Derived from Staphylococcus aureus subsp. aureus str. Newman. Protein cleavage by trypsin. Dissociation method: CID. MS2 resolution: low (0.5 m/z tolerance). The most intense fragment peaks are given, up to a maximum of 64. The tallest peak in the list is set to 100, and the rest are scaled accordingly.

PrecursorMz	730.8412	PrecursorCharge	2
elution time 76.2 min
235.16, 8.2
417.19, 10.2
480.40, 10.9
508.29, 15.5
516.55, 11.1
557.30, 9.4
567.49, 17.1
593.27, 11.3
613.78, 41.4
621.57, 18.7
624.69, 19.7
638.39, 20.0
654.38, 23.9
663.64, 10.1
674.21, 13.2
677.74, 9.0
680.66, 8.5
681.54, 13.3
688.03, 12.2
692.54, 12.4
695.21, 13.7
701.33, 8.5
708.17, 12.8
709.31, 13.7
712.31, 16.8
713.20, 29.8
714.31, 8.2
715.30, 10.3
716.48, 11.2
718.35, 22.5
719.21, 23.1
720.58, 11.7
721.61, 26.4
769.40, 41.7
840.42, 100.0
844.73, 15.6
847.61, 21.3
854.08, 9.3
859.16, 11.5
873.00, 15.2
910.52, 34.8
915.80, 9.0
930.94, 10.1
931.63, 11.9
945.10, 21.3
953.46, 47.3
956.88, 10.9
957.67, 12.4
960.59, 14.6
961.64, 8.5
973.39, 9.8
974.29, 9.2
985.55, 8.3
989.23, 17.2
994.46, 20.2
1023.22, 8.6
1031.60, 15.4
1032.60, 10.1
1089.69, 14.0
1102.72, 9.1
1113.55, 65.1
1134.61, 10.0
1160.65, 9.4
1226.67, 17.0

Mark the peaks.
480.40 y4, 567.49 y5, 654.38 y6, 769.40 y7, 840.42 y8, 953.46 y9, 1113.55 y10, 557.30 y10^2+, 1226.67 y11, 613.78 y11^2+, 235.16 b2, 508.29 b4, 692.54 b6

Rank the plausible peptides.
{"YAIC[Carbamidomethyl]IADSSGEFK": "very strong"}

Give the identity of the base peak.
You are looking at y8 at m/z 840.42, which corresponds to the last 8 residues (ADSSGEFK), charge 1+.

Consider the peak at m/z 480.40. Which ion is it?
For m/z 480.40, the assignment is y4: the last 4 residues (GEFK), charge 1+.

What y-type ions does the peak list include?
y4, y5, y6, y7, y8, y9, y10 and y11.

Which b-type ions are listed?
b2, b4 and b6.